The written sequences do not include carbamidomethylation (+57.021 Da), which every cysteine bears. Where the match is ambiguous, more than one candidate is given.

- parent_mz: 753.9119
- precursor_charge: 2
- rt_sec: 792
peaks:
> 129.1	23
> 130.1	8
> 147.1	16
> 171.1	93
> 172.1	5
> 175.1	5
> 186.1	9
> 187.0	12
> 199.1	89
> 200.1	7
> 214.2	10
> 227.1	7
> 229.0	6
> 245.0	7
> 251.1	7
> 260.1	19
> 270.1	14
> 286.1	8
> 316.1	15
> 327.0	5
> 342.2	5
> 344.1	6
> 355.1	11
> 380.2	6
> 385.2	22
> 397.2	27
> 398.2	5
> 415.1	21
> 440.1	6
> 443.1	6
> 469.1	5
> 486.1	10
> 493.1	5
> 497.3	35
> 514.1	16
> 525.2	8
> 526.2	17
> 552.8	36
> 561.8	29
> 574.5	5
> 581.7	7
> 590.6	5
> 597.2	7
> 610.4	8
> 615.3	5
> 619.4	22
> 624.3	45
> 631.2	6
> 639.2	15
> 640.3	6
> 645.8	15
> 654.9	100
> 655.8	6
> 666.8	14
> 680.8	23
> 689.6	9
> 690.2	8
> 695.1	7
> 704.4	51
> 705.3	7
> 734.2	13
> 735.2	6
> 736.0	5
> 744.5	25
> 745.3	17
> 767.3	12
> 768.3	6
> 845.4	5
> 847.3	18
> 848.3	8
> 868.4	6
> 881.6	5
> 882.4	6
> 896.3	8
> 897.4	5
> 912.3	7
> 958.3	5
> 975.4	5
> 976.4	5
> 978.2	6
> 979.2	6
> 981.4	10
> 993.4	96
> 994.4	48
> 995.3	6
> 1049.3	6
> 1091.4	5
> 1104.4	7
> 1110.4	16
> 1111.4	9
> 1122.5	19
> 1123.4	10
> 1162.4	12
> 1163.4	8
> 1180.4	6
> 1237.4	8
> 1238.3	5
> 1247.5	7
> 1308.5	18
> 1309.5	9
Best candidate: VVADEPEKIEHLK
Conf.: 0.99
Not ruled out: none close
Formula: C67H111N17O22 | Theoretical neutral mass: 1505.8090 Da | Intensity explained: 67%
Matched peaks:
129.1 y1-H2O
147.1 y1
171.1 a2
199.1 b2
260.1 y2
270.1 b3
380.2 y3-NH3
385.2 b4
397.2 y3
398.2 y3 isotope
486.1 a5
497.3 y8++
514.1 b5
526.2 y4
552.8 y9-H2O++
561.8 y9++
619.4 y10++
624.3 b11++
639.2 y5
640.3 y5 isotope
654.9 y11++
680.8 b12++
704.4 y12++
767.3 y6
768.3 y6 isotope
868.4 b8
975.4 y8-H2O
976.4 y8-NH3
981.4 b9
993.4 y8
994.4 y8 isotope
1110.4 b10
1111.4 b10 isotope
1122.5 y9
1123.4 y9 isotope
1237.4 y10
1238.3 y10 isotope
1247.5 b11
1308.5 y11
1309.5 y11 isotope

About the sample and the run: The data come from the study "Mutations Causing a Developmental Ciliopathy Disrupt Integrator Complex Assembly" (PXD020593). Species listed for the study: Drosophila melanogaster and Homo sapiens. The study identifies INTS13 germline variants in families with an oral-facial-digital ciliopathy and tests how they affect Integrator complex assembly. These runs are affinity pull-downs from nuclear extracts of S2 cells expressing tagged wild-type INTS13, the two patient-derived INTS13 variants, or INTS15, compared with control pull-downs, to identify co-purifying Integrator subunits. Recorded for this sample: strain: S2. The protein sample was treated with trypsin for digestion. The experiment used Orbitrap Fusion as its mass spectrometer. Fragments were measured at unit resolution, so match them within 0.5 m/z.